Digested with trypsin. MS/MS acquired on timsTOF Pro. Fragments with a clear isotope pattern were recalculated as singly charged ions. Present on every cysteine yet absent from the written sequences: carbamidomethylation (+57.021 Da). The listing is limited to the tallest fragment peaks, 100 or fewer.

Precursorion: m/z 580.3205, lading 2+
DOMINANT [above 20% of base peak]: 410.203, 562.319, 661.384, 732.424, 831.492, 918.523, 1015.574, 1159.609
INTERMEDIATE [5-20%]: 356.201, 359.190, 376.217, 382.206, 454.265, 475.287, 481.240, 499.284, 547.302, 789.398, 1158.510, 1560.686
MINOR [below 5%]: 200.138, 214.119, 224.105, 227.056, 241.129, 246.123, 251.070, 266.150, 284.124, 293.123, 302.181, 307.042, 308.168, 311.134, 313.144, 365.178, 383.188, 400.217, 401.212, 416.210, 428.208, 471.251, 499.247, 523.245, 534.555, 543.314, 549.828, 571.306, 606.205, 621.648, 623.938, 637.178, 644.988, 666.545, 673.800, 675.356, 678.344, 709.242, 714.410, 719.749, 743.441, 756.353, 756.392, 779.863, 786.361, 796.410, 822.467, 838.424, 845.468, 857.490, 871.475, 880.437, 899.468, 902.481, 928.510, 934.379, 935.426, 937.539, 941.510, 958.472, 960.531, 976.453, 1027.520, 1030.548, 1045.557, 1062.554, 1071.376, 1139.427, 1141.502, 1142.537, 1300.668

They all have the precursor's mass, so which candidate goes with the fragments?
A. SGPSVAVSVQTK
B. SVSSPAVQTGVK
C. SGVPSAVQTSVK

Candidate A: SGPSVAVSVQTK.

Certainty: confident
Matched peaks:
  376.217 y3 +QTK
  475.287 y4 +V
  562.319 y5 +S
  661.384 y6 +V
  732.424 y7 +A
  831.492 y8 +V
  918.523 y9 +S
  1015.574 y10 +P
  428.208 b5
  499.247 b6 +A
  359.190 y3-NH3
  714.410 y7-H2O
  499.284 y10-H2O^2+
  224.105 b3-H2O
  311.134 b4-H2O
  410.203 b5-H2O
  481.240 b6-H2O
  214.119 a3
  400.217 a5
  571.306 prec-H2O^2+
  416.210 internal SVQT
  454.265 internal PSVAV